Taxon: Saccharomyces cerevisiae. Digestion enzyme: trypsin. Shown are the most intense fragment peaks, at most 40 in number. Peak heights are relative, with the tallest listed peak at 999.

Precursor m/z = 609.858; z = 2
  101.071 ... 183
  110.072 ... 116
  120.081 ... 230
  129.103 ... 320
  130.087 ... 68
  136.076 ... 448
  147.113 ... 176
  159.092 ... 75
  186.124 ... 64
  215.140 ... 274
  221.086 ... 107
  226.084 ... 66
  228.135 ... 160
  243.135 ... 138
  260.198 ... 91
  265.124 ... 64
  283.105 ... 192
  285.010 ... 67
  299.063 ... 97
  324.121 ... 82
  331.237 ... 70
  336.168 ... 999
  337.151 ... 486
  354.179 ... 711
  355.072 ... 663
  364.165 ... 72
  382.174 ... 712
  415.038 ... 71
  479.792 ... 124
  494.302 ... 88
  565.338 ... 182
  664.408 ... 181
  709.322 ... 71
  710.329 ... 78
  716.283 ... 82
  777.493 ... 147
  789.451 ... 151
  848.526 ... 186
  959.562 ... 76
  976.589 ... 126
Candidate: LEQALVAYALK
ID confidence: secure, 99%
Modified residues: none; Molecular formula: C57H95N13O16; Theoretical neutral mass: 1217.7020 Da; Share of listed intensity explained: 33%; Bond coverage: 9 of 10; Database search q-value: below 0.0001; Organism: Saccharomyces cerevisiae; Precursor neutral mass: 1217.701 Da; Stretches of unproven order: L1-E2
Peaks accounted for: {"y1": 147.113, "y2": 260.198, "y3": 331.237, "y4": 494.302, "y5": 565.338, "y6": 664.408, "y7": 777.493, "y8": 848.526, "y9": 976.589, "b2": 243.135, "y1-18": 129.103, "y1-17": 130.087, "y9-17": 959.562, "a2": 215.140, "imm. Q": 101.071, "imm. Y": 136.076}